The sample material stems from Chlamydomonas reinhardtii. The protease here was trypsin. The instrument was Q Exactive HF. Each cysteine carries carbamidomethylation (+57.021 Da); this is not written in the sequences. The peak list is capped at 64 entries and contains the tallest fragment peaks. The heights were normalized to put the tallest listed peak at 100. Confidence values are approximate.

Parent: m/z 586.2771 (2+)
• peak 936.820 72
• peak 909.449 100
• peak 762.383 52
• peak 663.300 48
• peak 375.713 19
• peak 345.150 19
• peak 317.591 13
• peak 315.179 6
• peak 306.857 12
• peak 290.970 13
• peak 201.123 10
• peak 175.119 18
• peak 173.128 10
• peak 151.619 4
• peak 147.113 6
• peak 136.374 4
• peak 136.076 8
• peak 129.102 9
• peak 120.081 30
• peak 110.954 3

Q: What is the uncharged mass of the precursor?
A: Applying (m/z − 1.00728) × 2 yields 1170.540 Da.

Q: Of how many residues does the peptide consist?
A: The peptide has 9 residues.

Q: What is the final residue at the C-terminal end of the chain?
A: Arginine, R.

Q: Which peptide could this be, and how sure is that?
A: FDFVDEMLR
Match confidence: 0.98

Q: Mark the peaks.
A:
- 120.081: imm. F
- 175.119: y1
- 663.300: y5
- 762.383: y6
- 909.449: y7

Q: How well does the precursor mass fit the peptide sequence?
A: Computed m/z 586.2762, giving +1.5 ppm error.